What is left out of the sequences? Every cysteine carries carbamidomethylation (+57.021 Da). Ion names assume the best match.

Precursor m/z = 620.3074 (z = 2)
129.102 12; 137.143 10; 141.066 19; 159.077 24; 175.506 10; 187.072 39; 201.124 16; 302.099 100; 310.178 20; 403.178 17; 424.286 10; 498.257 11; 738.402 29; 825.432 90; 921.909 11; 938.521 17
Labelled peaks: y1-H2O = 129.102; a2 = 159.077; b2 = 187.072; internal-LS = 201.124; b3 = 302.099; y2 = 310.178; y6 = 738.402; y7 = 825.432; y8 = 938.521
Hits:
* ADDLSSVELYK 0.99
Share of listed intensity explained: 80%
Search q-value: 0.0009
Observed mass: 1238.600 Da
Order not shown by the fragments: A1-D2, S6-L9, Y10-K11

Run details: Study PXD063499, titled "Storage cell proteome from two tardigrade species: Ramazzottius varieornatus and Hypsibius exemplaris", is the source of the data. The study's record names Ramazzottius varieornatus and Hypsibius exemplaris. Conditions of this sample: material: storage cells; treatment: starved 48 h. Protease used: trypsin. Fragmentation by HCD; spectra measured on Orbitrap Exploris 480.